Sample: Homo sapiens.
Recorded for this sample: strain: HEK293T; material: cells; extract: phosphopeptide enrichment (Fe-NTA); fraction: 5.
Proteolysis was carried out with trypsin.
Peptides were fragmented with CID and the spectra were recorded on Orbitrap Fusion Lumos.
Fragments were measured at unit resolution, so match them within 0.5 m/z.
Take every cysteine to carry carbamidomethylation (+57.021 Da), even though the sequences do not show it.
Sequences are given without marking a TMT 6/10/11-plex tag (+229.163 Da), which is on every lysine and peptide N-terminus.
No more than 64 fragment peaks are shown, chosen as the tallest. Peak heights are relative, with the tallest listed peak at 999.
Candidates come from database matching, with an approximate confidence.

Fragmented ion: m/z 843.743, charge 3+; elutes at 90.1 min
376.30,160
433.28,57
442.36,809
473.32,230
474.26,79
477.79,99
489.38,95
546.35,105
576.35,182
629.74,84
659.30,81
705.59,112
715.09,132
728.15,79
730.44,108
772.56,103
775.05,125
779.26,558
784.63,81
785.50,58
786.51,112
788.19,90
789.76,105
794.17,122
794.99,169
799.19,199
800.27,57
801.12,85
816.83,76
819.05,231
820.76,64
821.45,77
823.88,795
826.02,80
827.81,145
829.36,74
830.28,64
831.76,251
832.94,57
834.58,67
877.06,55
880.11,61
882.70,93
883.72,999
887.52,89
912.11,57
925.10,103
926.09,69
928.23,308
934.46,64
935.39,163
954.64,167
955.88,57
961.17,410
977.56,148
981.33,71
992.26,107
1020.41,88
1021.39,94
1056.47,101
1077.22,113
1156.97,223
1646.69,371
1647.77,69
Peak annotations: y6 at 883.72 | y6++ at 442.36 | b14++ at 823.88 | b13-H2O++ at 779.26 | b14 at 1646.69 | b17-H3PO4++ at 928.23 | y3 at 576.35 | y7 at 954.64 | y1 at 376.30 | b17++ at 977.56 | b12-H2O++ at 715.09 | b14-H3PO4++ at 775.05 | y13-H2O++ or b6-H2O at 794.17 | y5 at 786.51 | b8 at 1056.47 | y7++ at 477.79 | y2 at 489.38 | b18++ at 1021.39 | b13++ at 788.19 | b10++ at 629.74 | b14 isotope at 1647.77 | b16-H2O++ at 912.11
Assignment: AGS[+79.9663]DGDIMDSSTEAPPISIK
Confidence: 75%
Close rivals: AGSDGDIMDS[+79.9663]STEAPPISIK 10%
The doubt is over which residue is modified.
From protein: Capping protein, Arp2/3 and myosin-I linker protein 2 (CARMIL2, Q6F5E8); Location: 1244-1263; Taxon: Homo sapiens